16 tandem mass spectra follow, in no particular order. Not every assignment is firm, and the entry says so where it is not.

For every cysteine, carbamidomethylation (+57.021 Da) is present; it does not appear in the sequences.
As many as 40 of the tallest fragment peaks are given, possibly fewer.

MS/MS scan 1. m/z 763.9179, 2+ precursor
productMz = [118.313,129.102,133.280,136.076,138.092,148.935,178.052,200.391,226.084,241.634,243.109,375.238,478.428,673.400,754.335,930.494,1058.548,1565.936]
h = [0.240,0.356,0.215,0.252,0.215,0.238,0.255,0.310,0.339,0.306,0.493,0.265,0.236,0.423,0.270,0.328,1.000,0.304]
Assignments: 375.238 y3 +LSR, 673.400 y6 +GQI, 930.494 y8 +EQ, 1058.548 y9 +Q
Call: LNQLQEQGQILSR
ID confidence: probable
Observed mass: 1525.821 Da

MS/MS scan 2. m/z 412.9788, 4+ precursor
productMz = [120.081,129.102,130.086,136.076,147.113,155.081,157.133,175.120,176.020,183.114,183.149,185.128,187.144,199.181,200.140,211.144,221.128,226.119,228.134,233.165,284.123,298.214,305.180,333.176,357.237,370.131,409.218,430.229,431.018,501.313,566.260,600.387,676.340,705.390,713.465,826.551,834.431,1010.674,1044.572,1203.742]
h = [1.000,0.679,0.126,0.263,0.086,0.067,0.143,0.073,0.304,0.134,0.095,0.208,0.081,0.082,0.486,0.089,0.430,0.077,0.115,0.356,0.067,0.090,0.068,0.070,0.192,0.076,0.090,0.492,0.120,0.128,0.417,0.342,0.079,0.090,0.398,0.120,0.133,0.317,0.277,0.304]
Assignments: 147.113 y1 +K, 333.176 y3 +GE, 430.229 y4 +P, 705.390 y6 +FK, 834.431 y7 +E, 1044.572 y9 +PL, 129.102 y1-H2O, 130.086 y1-NH3, 221.128 a2, 284.123 int PGE, 120.081 Imm-F
Call: TFDKLPLEFKPGEK
ID confidence: probable
Observed mass: 1647.886 Da

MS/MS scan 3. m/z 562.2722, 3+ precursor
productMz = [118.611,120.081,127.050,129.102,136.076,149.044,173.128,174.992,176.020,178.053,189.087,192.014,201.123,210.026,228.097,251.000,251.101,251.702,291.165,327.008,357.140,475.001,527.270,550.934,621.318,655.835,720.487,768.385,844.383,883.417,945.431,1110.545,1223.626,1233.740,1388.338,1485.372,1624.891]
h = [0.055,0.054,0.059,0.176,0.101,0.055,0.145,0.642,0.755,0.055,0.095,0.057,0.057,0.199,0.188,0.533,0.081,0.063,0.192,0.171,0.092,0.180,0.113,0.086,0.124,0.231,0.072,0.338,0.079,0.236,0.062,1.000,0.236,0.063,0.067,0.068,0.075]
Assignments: 291.165 y3 +GSK, 621.318 y6 +SKD, 768.385 y7 +F, 883.417 y8 +D, 527.270 y10²⁺ +GL, 1110.545 y11 +G, 1223.626 y12 +L, 655.835 y13²⁺ +S, 129.102 y1-H2O, 357.140 b4-H2O, 120.081 Imm-F
Call: DGTTSLGGLDFSKDGSK
ID confidence: secure
Observed mass: 1683.795 Da

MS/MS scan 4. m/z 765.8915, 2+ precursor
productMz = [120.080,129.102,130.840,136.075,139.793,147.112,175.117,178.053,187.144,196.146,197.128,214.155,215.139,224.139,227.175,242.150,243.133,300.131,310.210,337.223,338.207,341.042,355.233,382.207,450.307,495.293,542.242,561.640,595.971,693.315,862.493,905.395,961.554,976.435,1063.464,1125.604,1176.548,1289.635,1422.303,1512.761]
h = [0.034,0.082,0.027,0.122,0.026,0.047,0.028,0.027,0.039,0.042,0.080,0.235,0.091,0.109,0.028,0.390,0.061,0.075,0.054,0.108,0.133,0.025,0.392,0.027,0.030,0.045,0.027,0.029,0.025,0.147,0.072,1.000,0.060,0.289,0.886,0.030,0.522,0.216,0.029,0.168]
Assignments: 175.117 y1 +R, 693.315 y6, 905.395 y8 +PD, 976.435 y9 +A, 1063.464 y10 +S, 1176.548 y11 +I, 1289.635 y12 +I, 242.150 b2 +QL, 355.233 b3 +I, 224.139 b2-H2O, 337.223 b3-H2O, 338.207 b3-NH3, 450.307 b4-H2O, 214.155 a2, 227.175 int LI
Call: QLIISAPDNSETSR
ID confidence: secure
Observed mass: 1529.768 Da

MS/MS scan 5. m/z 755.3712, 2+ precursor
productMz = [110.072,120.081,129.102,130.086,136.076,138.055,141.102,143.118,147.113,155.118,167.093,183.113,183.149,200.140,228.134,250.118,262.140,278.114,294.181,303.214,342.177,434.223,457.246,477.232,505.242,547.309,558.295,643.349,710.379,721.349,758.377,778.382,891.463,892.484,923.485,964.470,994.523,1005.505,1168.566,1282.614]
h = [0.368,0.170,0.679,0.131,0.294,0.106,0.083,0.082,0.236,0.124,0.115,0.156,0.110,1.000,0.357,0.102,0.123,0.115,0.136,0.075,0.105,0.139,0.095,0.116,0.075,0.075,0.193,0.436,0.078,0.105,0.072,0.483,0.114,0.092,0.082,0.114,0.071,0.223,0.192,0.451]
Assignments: 147.113 y1 +K, 294.181 y2 +F, 457.246 y3 +Y, 558.295 y4 +T, 721.349 y5 +Y, 778.382 y6 +G, 891.463 y7 +I, 1005.505 y8 +N, 1168.566 y9 +Y, 1282.614 y10 +N, 228.134 b2 +NI, 342.177 b3 +N, 505.242 b4 +Y, 129.102 y1-H2O, 130.086 y1-NH3, 200.140 a2, 250.118 int NY-CO, 278.114 int NY, 120.081 Imm-F, 136.076 Imm-Y
Call: NINYNIGYTYFK
ID confidence: secure
Observed mass: 1508.728 Da

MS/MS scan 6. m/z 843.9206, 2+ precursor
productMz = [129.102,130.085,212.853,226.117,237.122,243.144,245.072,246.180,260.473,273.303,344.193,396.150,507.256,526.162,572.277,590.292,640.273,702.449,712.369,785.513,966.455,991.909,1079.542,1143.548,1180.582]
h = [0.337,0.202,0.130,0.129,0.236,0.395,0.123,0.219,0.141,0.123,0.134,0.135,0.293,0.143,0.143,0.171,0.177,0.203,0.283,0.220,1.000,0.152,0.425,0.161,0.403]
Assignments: 246.180 y2 +VK, 966.455 y9, 1079.542 y10 +L, 1180.582 y11 +T, 507.256 b4, 129.102 y1-H2O, 130.085 y1-NH3, 590.292 b5-H2O, 237.122 a2, 243.144 int NK, 344.193 int TNK
Call: YTNKTLGTGDFENVK
ID confidence: probable
Observed mass: 1685.827 Da

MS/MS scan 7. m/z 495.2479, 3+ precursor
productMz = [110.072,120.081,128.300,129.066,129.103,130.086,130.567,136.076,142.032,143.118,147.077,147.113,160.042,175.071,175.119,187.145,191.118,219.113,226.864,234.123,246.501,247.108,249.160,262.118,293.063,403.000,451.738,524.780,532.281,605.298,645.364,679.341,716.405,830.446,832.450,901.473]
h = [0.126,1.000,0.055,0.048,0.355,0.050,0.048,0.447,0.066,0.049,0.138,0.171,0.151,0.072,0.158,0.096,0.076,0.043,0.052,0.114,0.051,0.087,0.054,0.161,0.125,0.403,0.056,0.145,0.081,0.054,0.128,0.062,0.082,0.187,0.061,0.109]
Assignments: 175.119 y1 +R, 532.281 y4 +DNK, 645.364 y5 +L, 716.405 y6 +A, 830.446 y7 +N, 901.473 y8 +A, 524.780 y9²⁺ +F, 175.071 b2 +SS, 147.077 a2, 191.118 int FA-CO, 219.113 int FA, 234.123 int FN-CO, 262.118 int FN, 120.081 Imm-F
Call: SSFNFANALDNKR
ID confidence: secure
Observed mass: 1482.722 Da

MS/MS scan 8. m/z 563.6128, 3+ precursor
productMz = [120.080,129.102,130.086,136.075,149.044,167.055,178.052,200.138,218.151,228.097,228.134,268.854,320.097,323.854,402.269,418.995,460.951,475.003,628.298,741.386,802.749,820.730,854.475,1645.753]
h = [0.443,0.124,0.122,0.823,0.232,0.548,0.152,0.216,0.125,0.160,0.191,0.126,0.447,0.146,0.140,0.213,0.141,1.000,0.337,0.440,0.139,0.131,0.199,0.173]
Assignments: 628.298 y5, 741.386 y6 +I, 854.475 y7 +I, 129.102 y1-H2O, 130.086 y1-NH3, 136.075 Imm-Y
Call: DGTGNIYNIINTEHK
ID confidence: uncertain
Observed mass: 1687.817 Da

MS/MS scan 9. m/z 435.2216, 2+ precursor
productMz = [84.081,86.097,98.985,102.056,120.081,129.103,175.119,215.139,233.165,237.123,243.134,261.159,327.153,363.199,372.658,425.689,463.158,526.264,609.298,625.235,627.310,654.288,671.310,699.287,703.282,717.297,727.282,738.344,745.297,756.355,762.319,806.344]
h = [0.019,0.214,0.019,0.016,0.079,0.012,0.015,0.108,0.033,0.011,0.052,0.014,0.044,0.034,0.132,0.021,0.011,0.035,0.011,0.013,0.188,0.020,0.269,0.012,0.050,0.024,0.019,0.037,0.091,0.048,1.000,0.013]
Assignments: 175.119 y1 +R, 363.199 y3 +TS, 526.264 y4 +Y, 627.310 y5 +T, 756.355 y6 +E, 243.134 b2 +LE, 609.298 y5-H2O, 738.344 y6-H2O, 215.139 a2, 86.097 Imm-L/I, 102.056 Imm-E
Call: LETYTSR
ID confidence: secure
Observed mass: 868.429 Da

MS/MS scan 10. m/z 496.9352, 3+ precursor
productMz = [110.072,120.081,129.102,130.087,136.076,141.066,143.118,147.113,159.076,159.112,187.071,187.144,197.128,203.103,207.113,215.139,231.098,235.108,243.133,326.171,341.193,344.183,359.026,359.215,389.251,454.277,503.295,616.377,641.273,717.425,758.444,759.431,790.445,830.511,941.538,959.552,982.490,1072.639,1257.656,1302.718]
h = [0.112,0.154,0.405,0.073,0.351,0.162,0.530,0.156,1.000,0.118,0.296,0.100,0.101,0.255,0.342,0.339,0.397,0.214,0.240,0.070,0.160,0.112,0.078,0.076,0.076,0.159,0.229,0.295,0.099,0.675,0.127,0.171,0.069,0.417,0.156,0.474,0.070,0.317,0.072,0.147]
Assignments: 147.113 y1 +K, 389.251 y3 +NK, 503.295 y4 +N, 616.377 y5 +L, 717.425 y6 +T, 359.215 y6²⁺, 830.511 y7 +I, 959.552 y8 +E, 1072.639 y9 +I, 1302.718 y11 +TE, 187.071 b2 +DA, 129.102 y1-H2O, 130.087 y1-NH3, 941.538 y8-H2O, 641.273 b6-H2O, 159.076 a2, 187.144 int IT-CO, 197.128 int IT-H2O, 203.103 int TE-CO, 215.139 int IT, 231.098 int TE, 243.133 int EI, 326.171 int TEI-H2O, 344.183 int TEI
Call: DATEIEITLNNKK
ID confidence: secure
Observed mass: 1487.784 Da

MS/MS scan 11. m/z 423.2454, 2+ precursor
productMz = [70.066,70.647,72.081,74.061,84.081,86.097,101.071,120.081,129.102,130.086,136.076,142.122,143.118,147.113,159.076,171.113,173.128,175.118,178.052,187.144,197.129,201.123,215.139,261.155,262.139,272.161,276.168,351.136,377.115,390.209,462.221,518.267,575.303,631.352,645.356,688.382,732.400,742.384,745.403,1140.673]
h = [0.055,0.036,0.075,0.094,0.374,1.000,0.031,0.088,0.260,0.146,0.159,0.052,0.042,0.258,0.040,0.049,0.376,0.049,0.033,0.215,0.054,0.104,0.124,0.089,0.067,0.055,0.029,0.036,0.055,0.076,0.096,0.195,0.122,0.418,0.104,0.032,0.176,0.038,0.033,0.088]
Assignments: 175.118 y1 +R, 276.168 y2 +T, 390.209 y3 +N, 518.267 y4 +Q, 631.352 y5 +L, 732.400 y6 +T, 215.139 b2 +LT, 197.129 b2-H2O, 187.144 a2, 74.061 Imm-T, 86.097 Imm-L/I, 101.071 Imm-Q
Call: LTLQNTR
ID confidence: secure
Observed mass: 844.476 Da

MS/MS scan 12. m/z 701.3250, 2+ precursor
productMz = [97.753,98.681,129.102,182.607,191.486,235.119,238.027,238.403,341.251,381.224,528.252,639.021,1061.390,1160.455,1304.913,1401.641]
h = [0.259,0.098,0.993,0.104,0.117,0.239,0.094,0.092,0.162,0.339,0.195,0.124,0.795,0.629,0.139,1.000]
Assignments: 1061.390 y10, 1160.455 y11 +V, 341.251 b3 +KLV, 129.102 y1-H2O, 1401.641 parent
Call: KLVGGDSDEHGCK
ID confidence: uncertain
Observed mass: 1400.635 Da

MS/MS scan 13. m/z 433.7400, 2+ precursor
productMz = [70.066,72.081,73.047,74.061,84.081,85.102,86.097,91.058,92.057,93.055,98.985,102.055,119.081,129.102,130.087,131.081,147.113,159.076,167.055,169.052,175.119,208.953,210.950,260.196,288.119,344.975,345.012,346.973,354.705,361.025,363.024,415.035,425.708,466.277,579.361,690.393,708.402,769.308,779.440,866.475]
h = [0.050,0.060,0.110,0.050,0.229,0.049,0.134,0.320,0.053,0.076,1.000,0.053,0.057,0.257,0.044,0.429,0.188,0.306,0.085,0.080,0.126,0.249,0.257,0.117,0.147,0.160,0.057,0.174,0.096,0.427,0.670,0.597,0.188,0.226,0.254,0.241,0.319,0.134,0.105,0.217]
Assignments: 175.119 y1 +R, 466.277 y3 +YK, 579.361 y4 +I, 708.402 y5 +E, 354.705 y5²⁺, 779.440 y6 +A, 159.076 b2 +SA, 288.119 b3 +E, 690.393 y5-H2O, 131.081 a2, 866.475 parent, 84.081 Imm-K-NH3, 86.097 Imm-L/I, 102.055 Imm-E
Call: SAEIYKR
ID confidence: secure
Observed mass: 865.465 Da

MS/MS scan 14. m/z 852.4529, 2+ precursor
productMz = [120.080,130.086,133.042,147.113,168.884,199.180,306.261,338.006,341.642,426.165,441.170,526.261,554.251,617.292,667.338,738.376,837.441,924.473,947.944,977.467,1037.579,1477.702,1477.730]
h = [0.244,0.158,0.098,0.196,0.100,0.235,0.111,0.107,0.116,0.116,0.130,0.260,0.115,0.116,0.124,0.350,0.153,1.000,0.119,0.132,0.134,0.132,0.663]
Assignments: 147.113 y1 +K, 738.376 y7, 837.441 y8 +V, 924.473 y9 +S, 1477.730 y14, 667.338 b6, 1037.579 b10, 130.086 y1-NH3, 199.180 a2, 441.170 int PDNN, 554.251 int PDNNI, 120.080 Imm-F
Call: ILPDNNISVASFTGQK
ID confidence: probable
Observed mass: 1702.891 Da

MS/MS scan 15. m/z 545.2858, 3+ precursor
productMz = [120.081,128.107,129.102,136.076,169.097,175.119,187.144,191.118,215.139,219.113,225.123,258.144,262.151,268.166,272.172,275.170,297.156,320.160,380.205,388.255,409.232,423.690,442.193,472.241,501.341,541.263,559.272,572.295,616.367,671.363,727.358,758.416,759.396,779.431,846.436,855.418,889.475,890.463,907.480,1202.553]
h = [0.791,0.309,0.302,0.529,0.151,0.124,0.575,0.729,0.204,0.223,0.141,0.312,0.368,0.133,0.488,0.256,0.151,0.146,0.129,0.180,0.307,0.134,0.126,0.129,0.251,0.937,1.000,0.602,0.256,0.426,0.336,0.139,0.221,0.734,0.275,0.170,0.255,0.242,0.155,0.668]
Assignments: 275.170 y2 +QK, 388.255 y3 +I, 501.341 y4 +L, 616.367 y5 +D, 779.431 y6 +Y, 907.480 y7 +Q, 258.144 b2 +KE, 472.241 b4 +DV, 559.272 b5 +S, 727.358 b7 +PA, 855.418 b8 +Q, 129.102 y1-H2O, 889.475 y7-H2O, 890.463 y7-NH3, 541.263 b5-H2O, 169.097 int PA, 297.156 int PAQ, 136.076 Imm-Y
Call: KEDVSPAQYDLIQK
ID confidence: secure
Observed mass: 1632.836 Da

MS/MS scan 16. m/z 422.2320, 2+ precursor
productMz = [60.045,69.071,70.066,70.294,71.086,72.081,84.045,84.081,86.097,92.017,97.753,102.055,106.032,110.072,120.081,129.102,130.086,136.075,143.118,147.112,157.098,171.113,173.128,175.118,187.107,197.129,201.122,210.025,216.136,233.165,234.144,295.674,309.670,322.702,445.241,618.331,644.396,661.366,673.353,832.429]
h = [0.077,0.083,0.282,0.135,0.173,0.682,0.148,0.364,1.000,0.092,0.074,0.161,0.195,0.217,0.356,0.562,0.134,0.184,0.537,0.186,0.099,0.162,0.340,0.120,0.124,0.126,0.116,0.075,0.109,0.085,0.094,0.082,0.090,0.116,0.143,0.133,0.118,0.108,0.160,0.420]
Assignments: 147.112 y1 +K, 234.144 y2 +S, 445.241 y4 +PN, 673.353 y6 +DI, 171.113 b2 +GI, 129.102 y1-H2O, 130.086 y1-NH3, 216.136 y2-H2O, 143.118 a2, 60.045 Imm-S, 70.066 Imm-P, 84.081 Imm-K-NH3, 86.097 Imm-L/I
Call: GIDIPNSK
ID confidence: probable
Other candidates: GIDLPNSK - outside chance
The I/L forms fit the peaks equally well.
Observed mass: 842.449 Da

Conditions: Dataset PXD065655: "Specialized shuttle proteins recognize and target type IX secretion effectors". Material from Flavobacterium johnsoniae was analysed. The study asks which PorP/SprF-like shuttle proteins recognize Type B C-terminal domains (CTDs) of type IX secretion substrates in Flavobacterium johnsoniae. Strains producing sfGFP fused to various CTDs, or periplasmic sfGFP as a control, were cross-linked and anti-GFP pull-downs were analysed by label-free quantitative proteomics, with three biological replicates each injected three times. Cells cross-linked with DSSO, lysed in DDM, anti-GFP agarose pull-down, short SDS-PAGE stacking, in-gel trypsin digest; nanoLC C18 50 cm, Q Exactive Plus, data-dependent top-10 HCD, label-free quantification. Enzyme: trypsin. Instrument of acquisition: Q Exactive Plus. These are deconvoluted peaks, so an ion of higher charge, the precursor included, can appear at its 1+ m/z.